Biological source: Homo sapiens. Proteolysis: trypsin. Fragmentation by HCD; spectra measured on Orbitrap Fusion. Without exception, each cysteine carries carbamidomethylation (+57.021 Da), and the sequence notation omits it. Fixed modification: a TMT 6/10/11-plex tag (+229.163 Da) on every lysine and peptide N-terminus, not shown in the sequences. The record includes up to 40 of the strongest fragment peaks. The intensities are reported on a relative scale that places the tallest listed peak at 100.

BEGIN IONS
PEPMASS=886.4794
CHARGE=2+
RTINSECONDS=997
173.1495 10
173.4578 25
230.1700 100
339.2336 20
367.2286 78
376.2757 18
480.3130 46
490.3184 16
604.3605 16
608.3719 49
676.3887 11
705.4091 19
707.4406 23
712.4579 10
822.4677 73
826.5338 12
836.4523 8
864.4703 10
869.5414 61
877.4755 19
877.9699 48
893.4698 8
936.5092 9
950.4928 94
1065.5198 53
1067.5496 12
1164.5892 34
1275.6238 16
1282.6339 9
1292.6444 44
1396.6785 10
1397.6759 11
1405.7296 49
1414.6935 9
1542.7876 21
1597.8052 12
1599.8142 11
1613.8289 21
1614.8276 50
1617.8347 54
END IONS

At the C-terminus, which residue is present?
Lysine (K).

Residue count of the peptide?
Length: 12 residues.

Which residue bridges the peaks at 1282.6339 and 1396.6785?
The separation is 114.0446, consistent with asparagine (N) at residue mass 114.0429.

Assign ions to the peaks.
376.28 -> y1, 490.32 -> y2, 604.36 -> y3, 705.41 -> y4, 836.45 -> y5, 893.47 -> y6, 950.49 -> y7, 1065.52 -> y8, 1164.59 -> y9, 1292.64 -> y10, 1405.73 -> y11, 367.23 -> b1, 480.31 -> b2, 608.37 -> b3, 707.44 -> b4, 822.47 -> b5, 936.51 -> b7, 1067.55 -> b8, 1282.63 -> b10, 1396.68 -> b11, 1275.62 -> y10-NH3, 339.23 -> a1, 877.48 -> p-H2O++, 877.97 -> p-NH3++, 230.17 -> tag ion, 1397.68 -> b11 M+1

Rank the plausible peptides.
1) HLQVDGGMTNNK (confidence 99%)

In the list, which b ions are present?
b1, b2, b3, b4, b5, b7, b8, b10 and b11.

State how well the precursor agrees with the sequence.
Expected m/z 886.4799; deviation -0.6 ppm.

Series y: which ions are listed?
y1, y2, y3, y4, y5, y6, y7, y8, y9, y10 and y11.